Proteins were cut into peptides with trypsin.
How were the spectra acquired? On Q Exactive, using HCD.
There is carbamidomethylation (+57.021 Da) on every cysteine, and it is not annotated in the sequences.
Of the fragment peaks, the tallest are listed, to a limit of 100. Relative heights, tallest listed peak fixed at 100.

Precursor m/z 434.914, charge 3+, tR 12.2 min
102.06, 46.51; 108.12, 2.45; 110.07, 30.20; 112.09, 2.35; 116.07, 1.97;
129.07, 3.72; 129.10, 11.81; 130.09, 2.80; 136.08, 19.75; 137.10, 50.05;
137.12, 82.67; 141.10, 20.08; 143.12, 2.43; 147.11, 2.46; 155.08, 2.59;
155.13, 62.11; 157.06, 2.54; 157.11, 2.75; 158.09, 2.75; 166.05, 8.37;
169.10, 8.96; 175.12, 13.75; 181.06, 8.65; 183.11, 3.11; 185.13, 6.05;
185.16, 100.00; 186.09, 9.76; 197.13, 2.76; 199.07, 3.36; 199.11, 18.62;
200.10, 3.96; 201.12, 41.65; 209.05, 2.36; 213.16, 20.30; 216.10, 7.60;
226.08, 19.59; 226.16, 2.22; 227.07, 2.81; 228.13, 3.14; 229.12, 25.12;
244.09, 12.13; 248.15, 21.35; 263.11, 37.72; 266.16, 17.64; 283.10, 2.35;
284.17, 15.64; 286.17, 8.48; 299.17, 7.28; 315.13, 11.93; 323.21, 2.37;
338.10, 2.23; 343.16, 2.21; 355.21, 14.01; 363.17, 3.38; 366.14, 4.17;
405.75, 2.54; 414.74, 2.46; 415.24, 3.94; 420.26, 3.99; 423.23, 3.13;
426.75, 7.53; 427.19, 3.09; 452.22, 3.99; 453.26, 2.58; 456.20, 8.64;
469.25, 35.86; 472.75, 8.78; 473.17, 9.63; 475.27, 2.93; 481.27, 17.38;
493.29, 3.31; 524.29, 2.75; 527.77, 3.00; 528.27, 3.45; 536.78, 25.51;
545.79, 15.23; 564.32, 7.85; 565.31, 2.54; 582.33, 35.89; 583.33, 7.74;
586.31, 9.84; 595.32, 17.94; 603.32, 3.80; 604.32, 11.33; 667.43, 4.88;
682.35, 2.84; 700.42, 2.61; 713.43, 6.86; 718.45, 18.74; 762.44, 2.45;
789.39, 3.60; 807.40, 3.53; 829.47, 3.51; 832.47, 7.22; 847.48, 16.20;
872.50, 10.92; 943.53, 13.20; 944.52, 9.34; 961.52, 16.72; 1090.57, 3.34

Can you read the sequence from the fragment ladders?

The precursor at m/z 434.914, charge 3+, has a neutral mass of 1301.720 Da.

For the y series, read from the C-terminus and start from water plus a proton (19.018):
y1 155.13: +136.11 = K(+8.01)
y2 284.17: +129.04 = E
y3 355.21: +71.04 = A
y4 469.25: +114.04 = N
y5 582.33: +113.08 = L/I
y6 718.45: +136.12 = K(+8.01)
y7 847.48: +129.03 = E
y8 961.52: +114.04 = N
y9 1090.57: +129.05 = E
Delta mass, final y ion to intact peptide (MH+): 212.16 = possibly L/I + V

These steps get as far as [212.16]ENEK[Label:13C(6)15N(2)]LNAEK[Label:13C(6)15N(2)], leaving the gaps open. L = Leu or Ile.

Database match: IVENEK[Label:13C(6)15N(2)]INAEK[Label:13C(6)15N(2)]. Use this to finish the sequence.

The gap of 212.16 is IV, calculated 212.152.
Calculated mass 1301.716 Da; observed 1301.720 Da.

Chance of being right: 99%
Fragment matches: a_2 at 185.16 | y_1-18 at 137.12 | y_1 at 155.13 | immonium E at 102.06 | y_5 at 582.33 | y_4 at 469.25 | y_9-18^2 at 536.78 | b_2 at 213.16 | y_6 at 718.45 | y_10^2 at 595.32 | y_2-18 at 266.16 | y_8^2 at 481.27 | y_8 at 961.52 | y_7 at 847.48 | y_2 at 284.17 | y_9^2 at 545.79 | y_3 at 355.21 | internal-NAE at 315.13 | y_8-17^2 at 472.75 | y_5-18 at 564.32 | internal-INA at 299.17 | y_4-17 at 452.22 | y_7-18^2 at 415.24 | y_7-18 at 829.47 | y_9 at 1090.57 | internal-NEK[Label:13C(6)15N(2)]I at 493.29 | y_5-17 at 565.31 | internal-VEN at 343.16